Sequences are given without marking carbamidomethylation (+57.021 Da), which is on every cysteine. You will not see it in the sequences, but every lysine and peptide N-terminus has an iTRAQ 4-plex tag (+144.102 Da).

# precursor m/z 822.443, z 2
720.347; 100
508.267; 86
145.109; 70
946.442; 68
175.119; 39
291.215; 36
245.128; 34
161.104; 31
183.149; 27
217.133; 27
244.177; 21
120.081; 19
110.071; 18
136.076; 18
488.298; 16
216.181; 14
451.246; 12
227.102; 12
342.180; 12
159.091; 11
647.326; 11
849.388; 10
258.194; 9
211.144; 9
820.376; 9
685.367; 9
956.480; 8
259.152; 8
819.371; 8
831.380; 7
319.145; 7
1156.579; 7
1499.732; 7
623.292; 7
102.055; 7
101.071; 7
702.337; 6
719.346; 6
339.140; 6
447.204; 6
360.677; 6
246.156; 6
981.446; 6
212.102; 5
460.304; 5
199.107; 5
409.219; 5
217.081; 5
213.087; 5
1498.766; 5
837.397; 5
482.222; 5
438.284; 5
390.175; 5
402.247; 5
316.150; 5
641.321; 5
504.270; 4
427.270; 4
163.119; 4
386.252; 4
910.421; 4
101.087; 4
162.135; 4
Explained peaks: y1 291.215; y2 451.246; y3 508.267; y4 623.292; y5 720.347; y6 849.388; y7 946.442; y9 1156.579; b1 244.177; b3 488.298; y5-H2O 702.337; y6-H2O 831.380; a1 216.181; a3 460.304; PI-CO internal 183.149; PE-CO internal 199.107; PI internal 211.144; PD internal 213.087; PF-CO internal 217.133; PE internal 227.102; PF internal 245.128; PFP internal 342.180; imm(E) 102.055; imm(F) 120.081; cleaved tag 145.109
Proposed sequence: VPFPIPEPDGCK
Match probability: 99%
Chemical formula: C70[13C]6H118N16[15N]2O20S
Monoisotopic mass: 1642.8632 Da
Matched intensity: 66%
Cleavages seen: 9 of 11
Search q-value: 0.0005
Protein match: NPC intracellular cholesterol transporter 2 (Npc2, Q9Z0J0)
Observed mass: 1642.871 Da
Order taken from the database: P2-F3, P4-I5

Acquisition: The biological source of the sample is Mus musculus. Experimental condition: material: sperm; itraq mix: Cmtm4 knockout and wild type. Digested with trypsin. The data come from Q Exactive.